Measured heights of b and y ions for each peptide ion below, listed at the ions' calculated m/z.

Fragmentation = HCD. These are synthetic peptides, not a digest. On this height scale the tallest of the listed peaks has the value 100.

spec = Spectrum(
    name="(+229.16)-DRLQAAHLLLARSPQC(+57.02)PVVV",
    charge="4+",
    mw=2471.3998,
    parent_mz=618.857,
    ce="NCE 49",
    productMz=np.array([511.2906, 567.8327, 442.7612, 624.3747, 884.5151, 217.1547, 345.1971, 407.2426, 118.0863, 251.1528, 529.9930, 634.0408, 813.4780, 341.1962, 371.7241, 680.9167, 716.4353, 501.2982, 559.0037, 614.3823, 726.4238, 1021.5740, 307.6948, 378.8909, 591.3546, 886.5283, 950.5576, 416.5856, 742.4409, 794.4858, 830.4718]),
    y=np.array([100.0, 31.0, 30.0, 18.0, 17.0, 11.0, 11.0, 9.0, 8.0, 8.0, 7.0, 6.0, 6.0, 5.0, 5.0, 5.0, 4.0, 3.0, 3.0, 3.0, 3.0, 3.0, 2.0, 2.0, 2.0, 2.0, 2.0, 1.0, 1.0, 1.0, 1.0]),
    annotation=["b7 2+", "b8 2+", "b6 2+", "b9 2+", "b6", "y2", "b1", "b5 2+", "y1", "b2 2+", "b12 3+", "b15 3+", "b5", "b7 3+", "b4 2+", "b10 2+", "b11 2+", "b2", "b13 3+", "b3", "y13 2+", "b7", "b3 2+", "b8 3+", "b14 3+", "b14 2+", "b15 2+", "b9 3+", "b4", "b12 2+", "y15 2+"]
)

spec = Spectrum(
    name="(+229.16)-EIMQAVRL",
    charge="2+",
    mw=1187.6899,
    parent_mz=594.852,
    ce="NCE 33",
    productMz=np.array([529.3049, 802.4330, 359.2128, 731.3959, 603.3373, 472.2969, 830.4917, 717.4076, 901.5015, 288.2030, 458.3085, 387.2714, 132.1019]),
    y=np.array([100.0, 66.0, 63.0, 47.0, 46.0, 37.0, 36.0, 29.0, 27.0, 14.0, 8.0, 6.0, 5.0]),
    annotation=["b7 2+", "b5", "b1", "b4", "b3", "b2", "y7", "y6", "b6", "y2", "y4", "y3", "y1"]
)

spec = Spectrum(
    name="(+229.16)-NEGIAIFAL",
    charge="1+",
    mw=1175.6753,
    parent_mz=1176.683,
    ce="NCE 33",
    productMz=np.array([714.3984, 827.4824, 643.3613, 974.5508, 530.2772, 473.2557, 1045.5880, 344.2131]),
    y=np.array([100.0, 59.0, 53.0, 31.0, 29.0, 20.0, 15.0, 12.0]),
    annotation=["b5", "b6", "b4", "b7", "b3", "b2", "b8", "b1"]
)

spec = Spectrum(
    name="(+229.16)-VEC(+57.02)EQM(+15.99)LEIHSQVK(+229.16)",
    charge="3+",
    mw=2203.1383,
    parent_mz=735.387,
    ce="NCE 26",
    productMz=np.array([690.4348, 414.2505, 827.4937, 376.2757, 470.7925, 475.3441, 603.4027, 757.8627, 1264.5751, 747.3544, 801.3787, 865.4080, 875.4130, 940.5778, 1022.4484, 1377.6592, 329.2386, 458.2812, 914.9422]),
    y=np.array([100.0, 64.3, 57.1, 28.6, 28.6, 28.6, 28.6, 28.6, 21.4, 14.3, 14.3, 14.3, 14.3, 14.3, 14.3, 14.3, 7.1, 7.1, 7.1]),
    annotation=["y4", "y5 2+", "y5", "y1", "y6 2+", "y2", "y3", "b10 2+", "b8", "b4", "b11 2+", "b12 2+", "b5", "y6", "b6", "b9", "b1", "b2", "b13 2+"]
)

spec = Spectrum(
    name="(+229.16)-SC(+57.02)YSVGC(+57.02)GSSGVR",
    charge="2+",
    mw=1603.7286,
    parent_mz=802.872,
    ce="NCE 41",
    productMz=np.array([175.1190, 727.3282, 477.2329, 317.2022, 640.2962, 779.3464, 826.3967, 965.4469, 883.4181, 562.2944, 1128.5103, 878.4149, 418.2408, 331.2088, 1288.5409, 1043.4487, 1100.4702, 274.1874, 505.2729]),
    y=np.array([100.0, 46.0, 31.0, 28.0, 25.0, 23.0, 19.0, 19.0, 16.0, 13.0, 13.0, 12.0, 10.0, 9.0, 9.0, 7.0, 6.0, 5.0, 5.0]),
    annotation=["y1", "b4", "b2", "b1", "b3", "y8", "b5", "y10", "b6", "y6", "y11", "y9", "y4", "y3", "y12", "b7", "b8", "y2", "y5"]
)

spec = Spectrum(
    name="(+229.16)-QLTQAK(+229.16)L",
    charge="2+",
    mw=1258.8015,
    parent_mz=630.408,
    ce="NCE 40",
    productMz=np.array([358.2288, 471.3128, 789.5032, 560.3969, 700.4191, 771.4562, 902.5872, 572.3605, 688.4555, 564.8607, 489.3598]),
    y=np.array([100.0, 46.0, 42.0, 38.0, 34.0, 33.0, 32.0, 30.0, 24.0, 21.0, 19.0]),
    annotation=["b1", "b2", "y5", "y3", "b4", "b5", "y6", "b3", "y4", "b6 2+", "y2"]
)